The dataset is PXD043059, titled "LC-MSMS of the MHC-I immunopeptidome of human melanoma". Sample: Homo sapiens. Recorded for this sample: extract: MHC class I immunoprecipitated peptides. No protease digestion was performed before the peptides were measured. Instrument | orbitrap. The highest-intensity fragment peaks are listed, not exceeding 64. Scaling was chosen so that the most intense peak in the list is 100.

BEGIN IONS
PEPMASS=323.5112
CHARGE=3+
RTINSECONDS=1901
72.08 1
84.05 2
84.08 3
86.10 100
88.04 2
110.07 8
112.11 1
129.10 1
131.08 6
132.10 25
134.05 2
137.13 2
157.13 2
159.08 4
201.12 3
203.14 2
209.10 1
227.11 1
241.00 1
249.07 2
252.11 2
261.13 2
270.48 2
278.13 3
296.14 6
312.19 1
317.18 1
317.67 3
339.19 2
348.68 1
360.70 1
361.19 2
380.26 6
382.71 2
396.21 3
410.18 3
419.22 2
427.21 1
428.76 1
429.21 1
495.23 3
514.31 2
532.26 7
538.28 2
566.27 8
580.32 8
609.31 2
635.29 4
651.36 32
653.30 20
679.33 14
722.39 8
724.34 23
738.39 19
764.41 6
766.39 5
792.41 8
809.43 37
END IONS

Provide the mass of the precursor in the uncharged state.
From (m/z − 1.00728) × 3 we get 967.512 Da.

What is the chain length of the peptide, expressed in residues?
The peptide has 9 residues.

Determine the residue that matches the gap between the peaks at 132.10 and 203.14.
The two peaks differ by 71.04; this matches alanine (A), residue mass 71.04.

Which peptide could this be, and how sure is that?
SAHNKDIAL, 99%

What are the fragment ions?
* 84.08 = imm(K-NH3)
* 86.10 = imm(L/I)
* 88.04 = imm(D)
* 110.07 = imm(H)
* 131.08 = a2
* 132.10 = y1
* 159.08 = b2
* 203.14 = y2
* 209.10 = int. AH
* 252.11 = int. HN
* 261.13 = b5-NH3^2+
* 278.13 = b3-H2O
* 296.14 = b3
* 410.18 = b4
* 419.22 = b8^2+
* 495.23 = int. HNKD
* 538.28 = b5
* 635.29 = b6-H2O
* 653.30 = b6
* 738.39 = a7
* 766.39 = b7

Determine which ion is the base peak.
m/z 86.10 represents imm(L/I), namely the immonium ion of leucine or isoleucine.